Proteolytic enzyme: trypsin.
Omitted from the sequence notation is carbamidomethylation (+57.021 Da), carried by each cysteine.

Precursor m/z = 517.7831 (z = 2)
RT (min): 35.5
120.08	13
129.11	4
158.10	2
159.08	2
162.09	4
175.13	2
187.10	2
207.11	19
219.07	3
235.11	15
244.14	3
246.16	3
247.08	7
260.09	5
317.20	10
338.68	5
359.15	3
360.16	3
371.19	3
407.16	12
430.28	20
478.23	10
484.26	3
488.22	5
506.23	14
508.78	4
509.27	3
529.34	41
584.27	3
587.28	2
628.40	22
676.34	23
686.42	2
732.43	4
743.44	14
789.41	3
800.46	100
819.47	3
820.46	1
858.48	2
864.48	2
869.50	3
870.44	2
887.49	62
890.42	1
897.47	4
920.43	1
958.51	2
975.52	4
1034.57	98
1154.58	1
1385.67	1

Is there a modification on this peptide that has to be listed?
None.

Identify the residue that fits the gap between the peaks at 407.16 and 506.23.
The residue mass of valine (V) is 99.07, which matches the gap of 99.07.

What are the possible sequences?
FSGDVVLAAR [near certain, 99%]

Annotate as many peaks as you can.
246.16 y_2; 317.20 y_3; 430.28 y_4; 529.34 y_5; 628.40 y_6; 743.44 y_7; 800.46 y_8; 887.49 y_9; 235.11 b_2; 407.16 b_4; 506.23 b_5; 789.41 b_8; 869.50 y_9-H2O; 870.44 y_9-NH3; 488.22 b_5-H2O; 587.28 b_6-H2O; 207.11 a_2; 478.23 a_5; 508.78 prec-H2O++; 509.27 prec-NH3++; 1034.57 prec; 260.09 internal SGD; 371.19 internal GDVV; 120.08 imm. F

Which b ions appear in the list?
b2, b4, b5 and b8.

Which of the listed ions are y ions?
y2, y3, y4, y5, y6, y7, y8 and y9.

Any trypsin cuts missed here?
None present.